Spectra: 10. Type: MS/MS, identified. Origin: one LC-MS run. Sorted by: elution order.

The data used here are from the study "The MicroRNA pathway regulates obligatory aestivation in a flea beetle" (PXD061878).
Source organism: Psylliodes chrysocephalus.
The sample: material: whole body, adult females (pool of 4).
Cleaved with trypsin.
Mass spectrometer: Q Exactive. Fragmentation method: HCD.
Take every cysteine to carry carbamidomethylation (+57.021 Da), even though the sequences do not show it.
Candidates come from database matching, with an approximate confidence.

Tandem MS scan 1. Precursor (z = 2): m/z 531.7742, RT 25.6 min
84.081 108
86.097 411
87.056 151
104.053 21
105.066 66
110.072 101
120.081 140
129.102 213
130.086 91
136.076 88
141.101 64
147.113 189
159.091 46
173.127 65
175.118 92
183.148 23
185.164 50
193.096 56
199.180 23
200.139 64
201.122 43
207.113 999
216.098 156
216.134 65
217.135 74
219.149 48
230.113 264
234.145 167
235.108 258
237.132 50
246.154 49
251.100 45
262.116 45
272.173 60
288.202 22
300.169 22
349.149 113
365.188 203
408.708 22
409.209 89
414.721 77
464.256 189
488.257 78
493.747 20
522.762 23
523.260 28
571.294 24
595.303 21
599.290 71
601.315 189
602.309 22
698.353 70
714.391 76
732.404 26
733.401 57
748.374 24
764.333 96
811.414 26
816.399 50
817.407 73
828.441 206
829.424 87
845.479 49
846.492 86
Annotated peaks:
| m/z | ion |
|---|---|
| 84.081 | imm. K-NH3 |
| 86.097 | imm. L/I |
| 87.056 | imm. N |
| 104.053 | imm. M |
| 110.072 | imm. H |
| 120.081 | imm. F |
| 129.102 | y1-H2O |
| 130.086 | y1-NH3 |
| 147.113 | y1 |
| 207.113 | a2 |
| 216.134 | y2-H2O |
| 234.145 | y2 |
| 235.108 | b2 |
| 237.132 | internal HV |
| 262.116 | internal FN |
| 349.149 | b3 |
| 365.188 | y3 |
| 414.721 | y7++ |
| 464.256 | y4 |
| 488.257 | y8++ |
| 522.762 | parent-H2O++ |
| 523.260 | parent-NH3++ |
| 599.290 | b5 |
| 601.315 | y5 |
| 698.353 | b6 |
| 714.391 | y6 |
| 811.414 | y7-NH3 |
| 828.441 | y7 |
Candidates:
1. SFNLHVMSK, probability 99%
Monoisotopic mass: 1061.5328 Da
Species: Psylliodes chrysocephalus

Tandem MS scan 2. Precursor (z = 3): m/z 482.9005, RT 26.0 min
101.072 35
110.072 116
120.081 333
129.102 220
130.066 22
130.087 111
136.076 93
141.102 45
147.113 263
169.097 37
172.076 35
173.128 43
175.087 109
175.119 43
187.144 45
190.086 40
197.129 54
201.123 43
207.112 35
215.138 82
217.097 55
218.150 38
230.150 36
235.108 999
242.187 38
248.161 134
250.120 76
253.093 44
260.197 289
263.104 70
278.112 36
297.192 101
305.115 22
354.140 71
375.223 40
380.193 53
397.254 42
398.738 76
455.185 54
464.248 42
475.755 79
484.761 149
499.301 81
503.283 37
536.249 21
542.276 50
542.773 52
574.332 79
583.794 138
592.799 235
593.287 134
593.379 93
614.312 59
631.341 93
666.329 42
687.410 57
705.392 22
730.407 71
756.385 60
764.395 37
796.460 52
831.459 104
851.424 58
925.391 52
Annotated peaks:
| m/z | ion |
|---|---|
| 101.072 | imm. Q |
| 110.072 | imm. H |
| 120.081 | imm. F |
| 129.102 | y1-H2O |
| 130.087 | y1-NH3 |
| 147.113 | y1 |
| 173.128 | internal TV-CO |
| 201.123 | internal TV |
| 235.108 | a2 |
| 242.187 | y2-H2O |
| 253.093 | internal DH |
| 260.197 | y2 |
| 263.104 | b2 |
| 354.140 | internal TDH |
| 375.223 | y3 |
| 475.755 | y8-H2O++ |
| 484.761 | y8++ |
| 503.283 | y4 |
| 542.276 | y9++ |
| 542.773 | y9++ isotope |
| 583.794 | y10-H2O++ |
| 592.799 | y10++ |
| 614.312 | y5-NH3 |
| 631.341 | y5 |
| 666.329 | y11++ |
| 730.407 | y6 |
| 831.459 | y7 |
Candidates:
1. DFTDHTVQQDLK, probability 99%
Monoisotopic mass: 1445.6787 Da
Species: Psylliodes chrysocephalus

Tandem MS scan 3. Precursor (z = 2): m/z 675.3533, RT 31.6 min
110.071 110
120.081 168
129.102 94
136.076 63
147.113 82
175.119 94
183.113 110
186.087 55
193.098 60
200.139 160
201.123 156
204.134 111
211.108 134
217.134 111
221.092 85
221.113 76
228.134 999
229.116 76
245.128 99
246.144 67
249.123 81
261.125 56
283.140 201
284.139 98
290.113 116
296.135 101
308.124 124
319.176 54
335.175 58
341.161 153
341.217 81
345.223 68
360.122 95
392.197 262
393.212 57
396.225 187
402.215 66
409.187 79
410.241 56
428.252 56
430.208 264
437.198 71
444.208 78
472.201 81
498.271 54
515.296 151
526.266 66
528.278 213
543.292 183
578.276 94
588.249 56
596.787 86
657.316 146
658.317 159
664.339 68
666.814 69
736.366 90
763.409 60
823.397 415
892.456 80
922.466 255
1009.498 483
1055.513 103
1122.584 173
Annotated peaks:
| m/z | ion |
|---|---|
| 129.102 | y1-H2O |
| 147.113 | y1 |
| 200.139 | a2 |
| 211.108 | b2-NH3 |
| 228.134 | b2 |
| 341.217 | b3 |
| 410.241 | b4-H2O |
| 428.252 | b4 |
| 736.366 | y7 |
| 823.397 | y8 |
| 922.466 | y9 |
| 1009.498 | y10 |
| 1122.584 | y11 |
Candidates:
1. LNISVSCTATGVK, probability 90%
Monoisotopic mass: 1348.7021 Da
Species: Psylliodes chrysocephalus

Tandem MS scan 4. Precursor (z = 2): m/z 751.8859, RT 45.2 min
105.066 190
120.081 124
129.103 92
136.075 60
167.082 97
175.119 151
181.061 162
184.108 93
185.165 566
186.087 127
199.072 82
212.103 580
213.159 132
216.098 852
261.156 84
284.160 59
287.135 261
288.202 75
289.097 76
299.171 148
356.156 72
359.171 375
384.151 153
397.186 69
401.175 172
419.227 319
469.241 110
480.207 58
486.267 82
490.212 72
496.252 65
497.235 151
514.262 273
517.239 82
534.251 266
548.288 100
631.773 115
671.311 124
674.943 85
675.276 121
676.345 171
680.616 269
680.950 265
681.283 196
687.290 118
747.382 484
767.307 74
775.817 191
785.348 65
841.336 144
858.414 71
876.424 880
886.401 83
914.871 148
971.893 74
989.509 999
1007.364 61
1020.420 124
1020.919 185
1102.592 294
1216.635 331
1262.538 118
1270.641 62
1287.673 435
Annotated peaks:
| m/z | ion |
|---|---|
| 175.119 | y1 |
| 186.087 | internal AN |
| 199.072 | b2-NH3 |
| 216.098 | b2 |
| 287.135 | b3 |
| 288.202 | y2 |
| 299.171 | internal ANL |
| 384.151 | b4-NH3 |
| 401.175 | b4 |
| 486.267 | a5 |
| 496.252 | b5-H2O |
| 497.235 | b5-NH3 |
| 514.262 | b5 |
| 548.288 | y4 |
| 676.345 | y5 |
| 747.382 | y6 |
| 858.414 | y7-H2O |
| 876.424 | y7 |
| 989.509 | y8 |
| 1102.592 | y9 |
| 1216.635 | y10 |
| 1270.641 | y11-NH3 |
| 1287.673 | y11 |
Candidates:
1. SQANLLEAQEMIR, probability 99%
Monoisotopic mass: 1501.7559 Da
Species: Psylliodes chrysocephalus

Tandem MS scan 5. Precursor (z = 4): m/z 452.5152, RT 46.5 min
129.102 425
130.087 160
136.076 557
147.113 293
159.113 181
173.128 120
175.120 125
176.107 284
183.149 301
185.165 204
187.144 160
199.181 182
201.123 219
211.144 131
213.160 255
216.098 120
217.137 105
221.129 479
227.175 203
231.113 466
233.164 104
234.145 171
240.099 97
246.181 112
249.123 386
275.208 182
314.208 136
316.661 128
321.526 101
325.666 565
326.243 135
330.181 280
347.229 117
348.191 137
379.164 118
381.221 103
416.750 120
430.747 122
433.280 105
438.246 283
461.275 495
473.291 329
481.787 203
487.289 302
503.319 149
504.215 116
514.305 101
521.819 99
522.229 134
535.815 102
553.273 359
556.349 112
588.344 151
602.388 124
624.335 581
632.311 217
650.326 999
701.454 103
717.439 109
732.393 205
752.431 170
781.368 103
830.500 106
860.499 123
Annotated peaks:
| m/z | ion |
|---|---|
| 129.102 | y1-H2O |
| 130.087 | y1-NH3 |
| 136.076 | imm. Y |
| 147.113 | y1 |
| 246.181 | y2 |
| 379.164 | internal YSQ |
| 430.747 | b7++ |
| 461.275 | y4 |
| 487.289 | b8++ |
| 535.815 | b9++ |
| 624.335 | y5 |
Candidates:
1. KLKVDEFLPIYSQVK, probability 99%
Monoisotopic mass: 1806.0291 Da
Species: Psylliodes chrysocephalus
Looks chimeric with: EFTFEVVIDKK, charge 3, m/z 452.25; its peaks: y2 275.208, y4 503.319, y5 602.388, y6 701.454, y7 830.500

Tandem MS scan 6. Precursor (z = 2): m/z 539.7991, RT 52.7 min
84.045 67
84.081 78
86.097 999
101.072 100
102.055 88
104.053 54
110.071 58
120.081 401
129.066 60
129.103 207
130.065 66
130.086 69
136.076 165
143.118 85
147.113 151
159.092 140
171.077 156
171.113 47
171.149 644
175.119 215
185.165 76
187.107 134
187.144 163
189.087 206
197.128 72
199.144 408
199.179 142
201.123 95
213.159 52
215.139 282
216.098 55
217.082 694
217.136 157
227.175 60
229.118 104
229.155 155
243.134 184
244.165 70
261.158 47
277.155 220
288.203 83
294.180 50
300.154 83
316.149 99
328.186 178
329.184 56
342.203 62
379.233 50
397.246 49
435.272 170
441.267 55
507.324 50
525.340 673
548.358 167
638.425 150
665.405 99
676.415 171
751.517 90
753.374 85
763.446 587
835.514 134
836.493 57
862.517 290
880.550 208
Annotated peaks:
| m/z | ion |
|---|---|
| 84.045 | imm. Q-NH3 |
| 86.097 | imm. L/I |
| 101.072 | imm. Q |
| 120.081 | imm. F |
| 175.119 | y1 |
| 189.087 | a2 |
| 217.082 | b2 |
| 288.203 | y2 |
| 316.149 | b3 |
| 329.184 | internal SQL |
| 435.272 | y3 |
| 548.358 | y4 |
| 676.415 | y5 |
| 763.446 | y6 |
| 862.517 | y7 |
Candidates:
1. TDVSQLFLR, probability 99%
Monoisotopic mass: 1077.5819 Da
Species: Psylliodes chrysocephalus

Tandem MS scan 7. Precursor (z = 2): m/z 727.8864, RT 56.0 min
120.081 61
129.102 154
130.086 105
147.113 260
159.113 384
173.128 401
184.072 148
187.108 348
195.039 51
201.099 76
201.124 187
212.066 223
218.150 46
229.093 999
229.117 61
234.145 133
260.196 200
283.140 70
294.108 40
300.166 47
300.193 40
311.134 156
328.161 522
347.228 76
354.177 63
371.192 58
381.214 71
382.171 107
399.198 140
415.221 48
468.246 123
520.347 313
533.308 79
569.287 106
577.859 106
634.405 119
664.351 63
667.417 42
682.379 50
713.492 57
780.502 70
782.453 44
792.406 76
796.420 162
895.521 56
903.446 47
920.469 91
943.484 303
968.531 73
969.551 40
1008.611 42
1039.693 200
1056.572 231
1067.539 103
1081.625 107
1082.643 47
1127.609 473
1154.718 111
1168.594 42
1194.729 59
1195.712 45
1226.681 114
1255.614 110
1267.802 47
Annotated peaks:
| m/z | ion |
|---|---|
| 120.081 | imm. F |
| 129.102 | y1-H2O |
| 130.086 | y1-NH3 |
| 147.113 | y1 |
| 201.099 | a2 |
| 201.124 | y2-NH3 |
| 212.066 | b2-NH3 |
| 218.150 | y2 |
| 229.093 | b2 |
| 300.166 | a3 |
| 311.134 | b3-NH3 |
| 328.161 | b3 |
| 381.214 | y3 |
| 382.171 | b4-NH3 |
| 399.198 | b4 |
| 468.246 | y4 |
| 569.287 | y5 |
| 682.379 | y6 |
| 796.420 | y7 |
| 943.484 | y8 |
| 1056.572 | y9 |
| 1127.609 | y10 |
| 1226.681 | y11 |
Candidates:
1. NNVALFNLTSYAK, probability 99%
Monoisotopic mass: 1453.7565 Da
Species: Psylliodes chrysocephalus

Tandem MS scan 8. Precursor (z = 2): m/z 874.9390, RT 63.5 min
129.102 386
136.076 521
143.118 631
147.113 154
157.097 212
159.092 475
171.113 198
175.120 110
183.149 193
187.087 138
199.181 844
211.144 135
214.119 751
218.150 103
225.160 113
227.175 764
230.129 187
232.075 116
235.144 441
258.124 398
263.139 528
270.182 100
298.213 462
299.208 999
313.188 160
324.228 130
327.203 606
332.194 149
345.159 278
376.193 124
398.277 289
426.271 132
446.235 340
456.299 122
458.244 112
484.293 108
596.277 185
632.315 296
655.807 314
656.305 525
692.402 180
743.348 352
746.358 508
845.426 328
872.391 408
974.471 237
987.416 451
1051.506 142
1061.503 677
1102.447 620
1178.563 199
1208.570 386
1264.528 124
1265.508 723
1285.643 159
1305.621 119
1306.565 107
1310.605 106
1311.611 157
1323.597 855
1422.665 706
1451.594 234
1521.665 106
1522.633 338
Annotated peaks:
| m/z | ion |
|---|---|
| 129.102 | a2 |
| 147.113 | y1 |
| 157.097 | b2 |
| 159.092 | imm. W |
| 214.119 | b3 |
| 218.150 | y2 |
| 270.182 | internal VGI |
| 299.208 | a4 |
| 327.203 | b4 |
| 332.194 | y3 |
| 398.277 | a5 |
| 426.271 | b5 |
| 446.235 | y4 |
| 596.277 | y10-NH3++ |
| 632.315 | y5 |
| 746.358 | y6 |
| 845.426 | y7 |
| 974.471 | y8 |
| 1061.503 | y9 |
| 1208.570 | y10 |
| 1306.565 | y11-NH3 |
| 1323.597 | y11 |
| 1422.665 | y12 |
Candidates:
1. GVGIVDFSEVNWNNAK, probability 90%
Monoisotopic mass: 1747.8529 Da
Species: Psylliodes chrysocephalus

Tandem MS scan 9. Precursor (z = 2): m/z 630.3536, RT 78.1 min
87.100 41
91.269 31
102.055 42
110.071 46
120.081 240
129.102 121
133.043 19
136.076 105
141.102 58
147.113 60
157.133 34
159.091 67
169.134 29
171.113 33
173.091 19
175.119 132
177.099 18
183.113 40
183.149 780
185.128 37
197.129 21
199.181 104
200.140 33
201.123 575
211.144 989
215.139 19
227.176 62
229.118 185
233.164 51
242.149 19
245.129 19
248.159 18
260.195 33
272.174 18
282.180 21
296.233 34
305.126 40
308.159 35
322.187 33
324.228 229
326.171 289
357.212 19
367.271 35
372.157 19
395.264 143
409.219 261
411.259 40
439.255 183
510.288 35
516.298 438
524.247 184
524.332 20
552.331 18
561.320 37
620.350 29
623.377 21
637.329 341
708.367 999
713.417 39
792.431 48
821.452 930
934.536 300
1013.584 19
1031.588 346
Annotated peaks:
| m/z | ion |
|---|---|
| 120.081 | imm. F |
| 157.133 | internal IA-CO |
| 175.119 | y1 |
| 183.149 | internal LP-CO |
| 185.128 | internal IA |
| 199.181 | internal LI-CO |
| 201.123 | a2 |
| 211.144 | internal LP |
| 227.176 | internal LI |
| 229.118 | b2 |
| 308.159 | b3-H2O |
| 322.187 | y2 |
| 324.228 | internal LPL |
| 326.171 | b3 |
| 395.264 | internal PLIA |
| 409.219 | y3 |
| 411.259 | a4 |
| 439.255 | b4 |
| 516.298 | y9++ |
| 524.247 | y4 |
| 623.377 | b6 |
| 637.329 | y5 |
| 708.367 | y6 |
| 821.452 | y7 |
| 934.536 | y8 |
| 1013.584 | y9-H2O |
| 1031.588 | y9 |
Candidates:
1. DLPLIAIDSFR, probability 99%
Monoisotopic mass: 1258.6921 Da
Species: Psylliodes chrysocephalus

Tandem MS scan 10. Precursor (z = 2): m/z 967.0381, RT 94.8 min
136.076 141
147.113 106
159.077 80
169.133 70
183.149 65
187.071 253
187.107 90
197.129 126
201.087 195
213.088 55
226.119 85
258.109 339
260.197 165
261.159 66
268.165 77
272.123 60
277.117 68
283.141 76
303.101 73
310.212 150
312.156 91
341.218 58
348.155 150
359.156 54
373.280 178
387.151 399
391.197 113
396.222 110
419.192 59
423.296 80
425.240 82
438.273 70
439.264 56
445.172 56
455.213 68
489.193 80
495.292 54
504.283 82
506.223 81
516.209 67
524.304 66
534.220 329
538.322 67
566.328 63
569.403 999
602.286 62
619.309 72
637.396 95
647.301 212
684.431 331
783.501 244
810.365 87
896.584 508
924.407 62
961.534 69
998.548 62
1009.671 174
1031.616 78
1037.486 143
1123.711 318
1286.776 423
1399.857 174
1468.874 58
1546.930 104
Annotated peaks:
| m/z | ion |
|---|---|
| 136.076 | imm. Y |
| 147.113 | y1 |
| 159.077 | a2 |
| 169.133 | internal PV-CO |
| 187.071 | b2 |
| 197.129 | internal PV |
| 201.087 | internal AE |
| 213.088 | internal DP |
| 258.109 | b3 |
| 260.197 | y2 |
| 261.159 | internal FL |
| 272.123 | internal AAE |
| 277.117 | internal EF |
| 310.212 | internal PVI |
| 312.156 | internal VDP |
| 341.218 | internal NIL |
| 348.155 | internal AEF |
| 359.156 | a4 |
| 373.280 | y3 |
| 387.151 | b4 |
| 391.197 | internal LYN |
| 419.192 | internal AAEF |
| 423.296 | internal PVIL |
| 425.240 | internal LVDP |
| 504.283 | internal LYNI |
| 506.223 | a5 |
| 516.209 | b5-H2O |
| 534.220 | b5 |
| 569.403 | y5 |
| 619.309 | a6 |
| 647.301 | b6 |
| 684.431 | y6 |
| 783.501 | y7 |
| 810.365 | b7 |
| 896.584 | y8 |
| 924.407 | b8 |
| 1009.671 | y9 |
| 1037.486 | b9 |
| 1123.711 | y10 |
| 1286.776 | y11 |
| 1399.857 | y12 |
| 1546.930 | y13 |
Candidates:
1. DAAEFLYNILVDPVILK, probability 99%
Monoisotopic mass: 1932.0608 Da
Species: Psylliodes chrysocephalus